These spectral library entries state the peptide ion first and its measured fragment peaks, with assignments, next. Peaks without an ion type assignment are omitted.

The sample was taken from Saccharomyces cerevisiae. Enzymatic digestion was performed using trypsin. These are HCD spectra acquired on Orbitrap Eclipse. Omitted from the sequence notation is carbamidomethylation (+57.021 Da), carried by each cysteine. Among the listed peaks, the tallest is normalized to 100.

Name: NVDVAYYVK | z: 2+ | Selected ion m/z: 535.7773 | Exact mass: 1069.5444
peak_mz	Intensity %	Annotation
186.1228	94	a2
214.1184	20	b2
286.1382	13	DVA internal
329.1455	12	b3
409.2454	17	y3
449.2061	18	DVAY internal
572.3066	16	y4
643.3444	26	y5
742.4079	14	y6
857.4374	100	y7
Estimated confidence: 0.99

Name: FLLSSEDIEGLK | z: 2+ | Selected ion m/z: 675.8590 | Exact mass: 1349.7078
peak_mz	Intensity %	Annotation
173.1279	10	LS-CO internal
199.1799	3	LL-CO internal
201.1228	10	LS internal
227.1758	2	LL internal
233.1643	85	a2
260.1953	1	y2
261.1593	59	b2
314.2065	1	LLS internal
317.2180	10	y3
332.1096	1	SED internal
374.2427	5	b3
419.1374	1	SSED internal
443.2616	1	b4-H2O
446.2616	8	y4
545.7832	2	y10²⁺
559.3459	7	y5
593.3237	1	y11-H2O²⁺
786.3795	1	y7-NH3
803.4110	9	y7
872.4299	2	y8-H2O
890.4449	32	y8
959.4661	3	y9-H2O
977.4771	82	y9
1072.5507	6	y10-H2O
1090.5607	100	y10
1203.6472	5	y11
Estimated confidence: 0.99